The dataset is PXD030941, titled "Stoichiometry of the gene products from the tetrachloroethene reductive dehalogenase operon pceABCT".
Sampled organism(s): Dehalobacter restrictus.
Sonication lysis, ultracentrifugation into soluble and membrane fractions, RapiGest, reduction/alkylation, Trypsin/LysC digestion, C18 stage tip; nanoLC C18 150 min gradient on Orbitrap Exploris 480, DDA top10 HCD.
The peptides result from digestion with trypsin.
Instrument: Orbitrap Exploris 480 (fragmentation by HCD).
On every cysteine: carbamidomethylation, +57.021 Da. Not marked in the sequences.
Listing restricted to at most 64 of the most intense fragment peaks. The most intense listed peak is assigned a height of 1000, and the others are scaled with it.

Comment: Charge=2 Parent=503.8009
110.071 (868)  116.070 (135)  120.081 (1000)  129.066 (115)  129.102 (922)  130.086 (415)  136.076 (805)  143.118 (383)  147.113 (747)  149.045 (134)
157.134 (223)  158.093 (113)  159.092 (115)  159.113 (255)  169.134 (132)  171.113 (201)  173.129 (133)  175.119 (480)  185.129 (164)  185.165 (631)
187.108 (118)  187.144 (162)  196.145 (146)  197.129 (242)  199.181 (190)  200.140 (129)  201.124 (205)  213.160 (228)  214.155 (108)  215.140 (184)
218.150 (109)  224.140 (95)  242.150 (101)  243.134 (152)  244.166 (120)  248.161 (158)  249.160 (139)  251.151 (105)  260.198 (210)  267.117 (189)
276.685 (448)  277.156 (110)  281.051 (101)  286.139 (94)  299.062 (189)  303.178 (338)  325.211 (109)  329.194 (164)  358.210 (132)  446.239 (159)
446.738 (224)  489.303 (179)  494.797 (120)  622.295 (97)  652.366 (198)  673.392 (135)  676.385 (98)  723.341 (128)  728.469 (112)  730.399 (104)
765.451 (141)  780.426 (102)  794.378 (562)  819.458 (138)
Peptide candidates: {"QLLYIQTK": 0.99}
Modified residues: none; Molecular formula: C47H79N11O13; Calculated mass: 1005.5859 Da; Precursor mass error: +1.4 ppm; Backbone bonds with an ion: 5 of 7; From protein: AAA domain-containing protein (GQ588_09370, A0A857DIQ9); Protein's organism: Dehalobacter restrictus; Measured neutral mass: 1005.587 Da
Peak assignments: y1-H2O (129.10), y1-NH3 (130.09), Y immonium (136.08), y1 (147.11), a2 (214.16), b2-H2O (224.14), b2 (242.15), y2 (248.16), y3-H2O (358.21), y4 (489.30), precursor-H2O^2+ (494.80), y5 (652.37), y6 (765.45)